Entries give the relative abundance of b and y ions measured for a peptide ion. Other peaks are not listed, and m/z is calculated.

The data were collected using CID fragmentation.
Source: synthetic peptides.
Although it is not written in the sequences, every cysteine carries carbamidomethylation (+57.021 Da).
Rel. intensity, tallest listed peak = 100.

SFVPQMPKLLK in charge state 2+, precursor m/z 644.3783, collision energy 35
(235.108) 14 <b2>
(260.197) 2 <y2>
(334.176) 7 <b3>
(373.281) 2 <y3>
(477.794) 100 <y8^2>
(527.328) 26 <y9^2>
(559.287) 2 <b5>
(571.326) 2 <b10^2>
(598.429) 9 <y5>
(600.862) 2 <y10^2>
(690.328) 2 <b6>
(729.469) 6 <y6>
(857.528) 2 <y7>
(915.476) 1 <b8>
(954.581) 62 <y8>
(1028.560) 2 <b9>
(1053.649) 2 <y9>
(1141.644) 5 <b10>

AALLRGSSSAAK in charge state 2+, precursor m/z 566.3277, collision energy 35
(218.150) 11 <y2>
(256.166) 7 <b3>
(289.187) 5 <y3>
(304.156) 2 <y7^2>
(369.250) 6 <b4>
(376.219) 5 <y4>
(382.206) 2 <y8^2>
(422.238) 7 <b9^2>
(438.749) 6 <y9^2>
(457.756) 11 <b10^2>
(463.251) 6 <y5>
(493.275) 15 <b11^2>
(495.291) 24 <y10^2>
(525.351) 17 <b5>
(530.809) 18 <y11^2>
(550.283) 9 <y6>
(582.372) 3 <b6>
(607.305) 19 <y7>
(669.404) 9 <b7>
(756.436) 11 <b8>
(763.406) 10 <y8>
(843.468) 22 <b9>
(876.490) 7 <y9>
(914.505) 60 <b10>
(985.543) 100 <b11>
(989.574) 3 <y10>

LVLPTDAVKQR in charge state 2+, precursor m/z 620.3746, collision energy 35
(213.160) 11 <b2>
(303.178) 4 <y2>
(326.244) 4 <b3>
(358.706) 1 <y6^2>
(409.230) 2 <y7^2>
(431.272) 5 <y3>
(457.756) 100 <y8^2>
(514.298) 99 <y9^2>
(530.341) 3 <y4>
(563.833) 4 <y10^2>
(601.378) 9 <y5>
(639.371) 2 <b6>
(716.405) 4 <y6>
(809.477) 2 <b8>
(817.453) 5 <y7>
(914.505) 63 <y8>
(1027.589) 10 <y9>
(1065.630) 1 <b10>